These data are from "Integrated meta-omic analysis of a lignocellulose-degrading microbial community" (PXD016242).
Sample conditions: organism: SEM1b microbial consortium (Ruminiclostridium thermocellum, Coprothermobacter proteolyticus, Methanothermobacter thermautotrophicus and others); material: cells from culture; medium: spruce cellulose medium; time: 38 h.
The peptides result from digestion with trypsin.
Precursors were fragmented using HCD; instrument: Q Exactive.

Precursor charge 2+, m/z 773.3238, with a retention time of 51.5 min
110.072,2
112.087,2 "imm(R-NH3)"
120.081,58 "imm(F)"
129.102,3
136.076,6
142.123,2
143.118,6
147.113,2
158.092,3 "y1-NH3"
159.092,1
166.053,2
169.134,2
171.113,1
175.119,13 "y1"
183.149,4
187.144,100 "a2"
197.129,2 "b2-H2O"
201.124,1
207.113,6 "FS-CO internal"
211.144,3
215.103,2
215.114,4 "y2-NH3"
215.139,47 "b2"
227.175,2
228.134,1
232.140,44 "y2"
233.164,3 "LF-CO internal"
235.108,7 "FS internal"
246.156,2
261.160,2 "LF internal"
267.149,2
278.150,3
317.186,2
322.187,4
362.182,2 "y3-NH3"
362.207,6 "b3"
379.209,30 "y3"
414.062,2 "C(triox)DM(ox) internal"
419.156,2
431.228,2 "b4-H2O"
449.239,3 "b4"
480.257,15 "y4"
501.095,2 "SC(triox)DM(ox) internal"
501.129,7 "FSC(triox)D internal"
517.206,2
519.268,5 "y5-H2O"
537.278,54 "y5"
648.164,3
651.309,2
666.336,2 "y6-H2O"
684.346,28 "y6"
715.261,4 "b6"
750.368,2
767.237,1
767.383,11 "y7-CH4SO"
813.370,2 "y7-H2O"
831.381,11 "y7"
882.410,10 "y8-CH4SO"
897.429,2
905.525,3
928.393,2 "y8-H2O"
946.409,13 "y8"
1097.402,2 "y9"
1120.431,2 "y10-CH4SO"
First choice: TLFSC(triox)DM(ox)FGTFGR
Chance of being right: 0.90
Molecular formula: C66H96N16O23S2
Precursor mass error: +3.5 ppm
Bonds covered: 11 of 12
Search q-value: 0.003
Protein's organism: Acetivibrio thermocellus
Observed mass: 1544.633 Da
Order taken from the database: T1-L2